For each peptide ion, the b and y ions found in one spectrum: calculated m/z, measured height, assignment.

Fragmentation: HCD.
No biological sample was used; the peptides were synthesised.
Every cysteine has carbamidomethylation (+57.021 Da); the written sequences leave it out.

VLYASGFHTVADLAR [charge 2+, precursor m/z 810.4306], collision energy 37
[
[175.119,74] = y1
[213.160,86] = b2
[246.156,6] = y2
[359.240,100] = y3
[376.223,22] = b3
[441.743,25] = y8^2
[474.267,10] = y4
[543.788,7] = y10^2
[545.304,31] = y5
[587.304,22] = y11^2
[622.823,11] = y12^2
[644.373,44] = y6
[704.354,27] = y13^2
[745.420,91] = y7
[882.479,84] = y8
[1029.548,20] = y9
[1086.569,42] = y10
[1173.601,59] = y11
[1244.638,47] = y12
[1407.702,29] = y13
]

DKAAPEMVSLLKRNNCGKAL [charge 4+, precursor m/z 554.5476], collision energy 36
[
[132.102,27] = y1
[203.139,12] = y2
[242.132,2] = b5^2
[244.129,24] = b2
[306.653,3] = b6^2
[315.166,19] = b3
[331.234,6] = y3
[372.173,3] = b7^2
[386.203,37] = b4
[388.255,5] = y4
[391.889,3] = y10^3
[421.707,3] = b8^2
[429.584,5] = y11^3
[458.594,15] = y12^3
[466.740,3] = y8^2
[483.256,8] = b5
[491.617,8] = y13^3
[530.788,25] = y9^2
[535.297,5] = y14^3
[548.286,5] = y5
[578.311,11] = y15^3
[587.330,46] = y10^2
[610.662,93] = y16^3
[612.299,54] = b6
[634.341,11] = y17^3
[643.872,26] = y11^2
[658.020,3] = y18^3
[687.388,100] = y12^2
[695.363,4] = b19^3
[736.922,40] = y13^2
[743.339,34] = b7
[802.442,34] = y14^2
[842.408,5] = b8
[866.964,20] = y15^2
[915.490,15] = y16^2
[929.440,3] = b9
[932.473,3] = y8
[1060.568,5] = y9
[1173.652,3] = y10
]

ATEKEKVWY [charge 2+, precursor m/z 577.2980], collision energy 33
[
[173.092,53] = b2
[182.081,63] = y1
[302.135,6] = b3
[368.160,82] = y2
[393.721,7] = b7^2
[426.734,14] = y6^2
[430.230,17] = b4
[467.229,6] = y3
[486.761,53] = b8^2
[491.256,14] = y7^2
[541.779,48] = y8^2
[559.272,51] = b5
[595.324,25] = y4
[687.367,43] = b6
[724.366,34] = y5
[786.436,100] = b7
[852.461,52] = y6
[972.515,17] = b8
[981.504,31] = y7
[1082.552,4] = y8
]

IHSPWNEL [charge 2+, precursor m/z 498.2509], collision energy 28
[
[132.102,93] = y1
[251.150,56] = b2
[261.145,17] = y2
[311.161,36] = b5^2
[338.182,65] = b3
[368.182,26] = b6^2
[375.187,10] = y3
[432.704,31] = b7^2
[621.314,54] = b5
[735.357,100] = b6
[745.352,5] = y6
[864.400,93] = b7
]

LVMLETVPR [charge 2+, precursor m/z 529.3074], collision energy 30
[
[175.119,9] = y1
[213.160,66] = b2
[272.172,16] = y2
[344.200,17] = b3
[357.711,2] = y6^2
[371.240,9] = y3
[423.231,5] = y7^2
[457.284,2] = b4
[472.288,31] = y4
[601.330,62] = y5
[714.414,48] = y6
[845.455,100] = y7
[944.523,7] = y8
]

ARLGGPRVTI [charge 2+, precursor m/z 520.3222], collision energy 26
[
[132.102,13] = y1
[228.146,40] = b2
[233.150,40] = y2
[354.717,67] = b7^2
[404.251,13] = b8^2
[454.775,40] = b9^2
[455.272,27] = b5
[642.393,7] = y6
[699.415,40] = y7
[812.499,100] = y8
]

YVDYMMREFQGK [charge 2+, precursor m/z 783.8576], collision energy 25
[
[147.113,23] = y1
[204.134,75] = y2
[263.139,40] = b2
[332.193,20] = y3
[378.166,49] = b3
[479.261,20] = y4
[513.747,3] = y8^2
[541.229,12] = b4
[544.731,3] = b8^2
[595.278,100] = y9^2
[608.304,9] = y5
[652.792,84] = y10^2
[672.270,11] = b5
[682.294,3] = b10^2
[702.326,40] = y11^2
[710.805,4] = b11^2
[764.405,21] = y6
[803.310,2] = b6
[895.445,33] = y7
[959.411,13] = b7
[1026.486,33] = y8
[1088.454,20] = b8
[1189.549,24] = y9
[1235.522,34] = b9
[1304.576,83] = y10
[1363.581,63] = b10
[1403.645,3] = y11
[1420.602,22] = b11
]

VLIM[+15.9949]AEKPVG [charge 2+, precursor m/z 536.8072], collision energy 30
[
[175.108,3] = y2
[213.160,100] = b2
[272.160,38] = y3
[326.244,15] = b3
[374.189,20] = y7^2
[400.255,19] = y4
[430.731,95] = y8^2
[449.757,8] = b8^2
[473.279,7] = b4
[487.273,14] = y9^2
[499.291,7] = b9^2
[529.298,14] = y5
[544.316,4] = b5
[600.335,56] = y6
[673.359,9] = b6
[747.371,80] = y7
[801.454,7] = b7
[860.455,61] = y8
[973.539,6] = y9
]

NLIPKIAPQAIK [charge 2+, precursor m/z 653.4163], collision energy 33
[
[147.113,7] = y1
[228.134,67] = b2
[260.197,4] = y2
[331.234,3] = y3
[341.218,30] = b3
[434.784,4] = y8^2
[483.311,28] = y9^2
[539.853,6] = y10^2
[556.345,29] = y5
[627.382,14] = y6
[679.450,2] = b6
[740.466,17] = y7
[750.487,2] = b7
[868.561,6] = y8
[965.614,100] = y9
[1078.698,5] = y10
]

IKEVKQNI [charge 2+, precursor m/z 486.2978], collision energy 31
[
[132.102,13] = y1
[242.186,30] = b2
[246.145,12] = y2
[371.229,22] = b3
[374.203,24] = y3
[420.751,11] = b7^2
[429.756,93] = y7^2
[470.297,10] = b4
[502.298,57] = y4
[601.367,36] = y5
[730.409,100] = y6
[840.494,9] = b7
[858.504,43] = y7
]